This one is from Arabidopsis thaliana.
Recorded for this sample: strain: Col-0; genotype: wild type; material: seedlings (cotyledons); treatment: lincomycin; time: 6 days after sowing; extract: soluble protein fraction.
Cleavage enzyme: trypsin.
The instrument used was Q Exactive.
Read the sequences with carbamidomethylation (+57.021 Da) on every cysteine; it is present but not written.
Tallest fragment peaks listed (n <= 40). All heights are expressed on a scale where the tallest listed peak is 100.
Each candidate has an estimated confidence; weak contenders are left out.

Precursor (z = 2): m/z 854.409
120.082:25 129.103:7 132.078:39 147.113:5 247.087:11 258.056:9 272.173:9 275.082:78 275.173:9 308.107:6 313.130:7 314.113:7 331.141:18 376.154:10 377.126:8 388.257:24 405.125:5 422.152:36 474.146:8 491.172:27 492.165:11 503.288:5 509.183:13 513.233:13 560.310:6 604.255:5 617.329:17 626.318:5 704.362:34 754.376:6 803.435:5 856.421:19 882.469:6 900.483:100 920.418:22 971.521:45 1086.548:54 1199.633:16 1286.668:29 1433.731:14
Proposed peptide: NCFSIDAPVSGGDLGAK
Posterior probability: 0.99
PTMs: only the fixed ones | Formula: C72H114N20O26S | Share of listed intensity explained: 78% | Source protein: Probable 3-hydroxyisobutyrate dehydrogenase-like 1, mitochondrial (At4g29120, Q9SZE1) | Protein positions: 150-166 | Taxon: Arabidopsis thaliana | Stretches of unproven order: N1-C2, G15-A16
Fragment matches: 120.082 imm(F), 129.103 y1-H2O, 147.113 y1, 247.087 a2, 258.056 b2-NH3, 275.082 b2, 275.173 y3, 308.107 int CF, 388.257 y4, 405.125 b3-NH3, 422.152 b3, 491.172 b4-H2O, 503.288 y5, 509.183 b4, 513.233 int PVSGGD, 560.310 y6, 604.255 b5-H2O, 617.329 y7, 704.362 y8, 803.435 y9, 882.469 y10-H2O, 900.483 y10, 971.521 y11, 1086.548 y12, 1199.633 y13, 1286.668 y14, 1433.731 y15